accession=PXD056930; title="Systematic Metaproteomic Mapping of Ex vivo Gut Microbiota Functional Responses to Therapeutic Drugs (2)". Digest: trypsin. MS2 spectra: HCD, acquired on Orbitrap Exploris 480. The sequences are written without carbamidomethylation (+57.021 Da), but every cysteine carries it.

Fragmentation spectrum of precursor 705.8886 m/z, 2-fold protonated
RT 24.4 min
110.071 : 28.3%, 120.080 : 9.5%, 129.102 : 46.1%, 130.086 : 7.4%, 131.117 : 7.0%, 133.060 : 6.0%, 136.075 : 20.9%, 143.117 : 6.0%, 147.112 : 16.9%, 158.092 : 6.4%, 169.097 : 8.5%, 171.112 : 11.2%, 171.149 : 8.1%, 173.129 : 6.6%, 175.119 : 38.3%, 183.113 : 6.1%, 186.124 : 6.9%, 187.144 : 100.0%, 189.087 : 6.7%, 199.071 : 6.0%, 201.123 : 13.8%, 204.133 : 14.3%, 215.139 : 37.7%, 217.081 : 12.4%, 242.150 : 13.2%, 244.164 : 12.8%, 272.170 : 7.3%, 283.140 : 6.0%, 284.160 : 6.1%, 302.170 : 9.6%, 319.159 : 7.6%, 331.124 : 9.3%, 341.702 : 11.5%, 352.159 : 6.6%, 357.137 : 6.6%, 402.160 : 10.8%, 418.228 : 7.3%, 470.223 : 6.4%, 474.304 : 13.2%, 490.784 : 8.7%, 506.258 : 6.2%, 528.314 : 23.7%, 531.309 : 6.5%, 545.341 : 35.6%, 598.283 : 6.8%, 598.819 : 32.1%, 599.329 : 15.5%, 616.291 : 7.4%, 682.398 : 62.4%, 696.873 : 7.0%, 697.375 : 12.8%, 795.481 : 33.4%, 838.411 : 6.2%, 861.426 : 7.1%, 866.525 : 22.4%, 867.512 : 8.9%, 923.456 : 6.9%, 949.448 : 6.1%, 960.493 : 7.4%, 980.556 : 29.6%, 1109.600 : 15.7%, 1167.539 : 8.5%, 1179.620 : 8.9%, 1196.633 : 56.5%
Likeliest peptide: TLSENALHATVVR
Match confidence: 0.99
Theoretical neutral mass: 1409.7627 Da | Share of listed intensity explained: 66% | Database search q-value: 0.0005 | Measured neutral mass: 1409.763 Da | Termini: one end was not made by the enzyme | Stretches of unproven order: T1-L2, T10-V12
Annotated peaks: 110.071: Imm-H | 158.092: y1-NH3 | 173.129: internal-LS-CO | 175.119: y1 | 183.113: internal-LS-H2O | 187.144: a2 | 189.087: internal-SE-CO | 199.071: internal-SE-H2O | 201.123: internal-LS | 215.139: b2 | 217.081: internal-SE | 284.160: b3-H2O | 302.170: b3 | 331.124: internal-SEN | 341.702: y6^2+ | 402.160: internal-SENA | 474.304: y4 | 490.784: y9^2+ | 528.314: y5-NH3 | 545.341: y5 | 598.283: b6-H2O | 598.819: y11^2+ | 616.291: b6 | 682.398: y6 | 697.375: precursor-NH3^2+ | 795.481: y7 | 866.525: y8 | 980.556: y9 | 1109.600: y10 | 1196.633: y11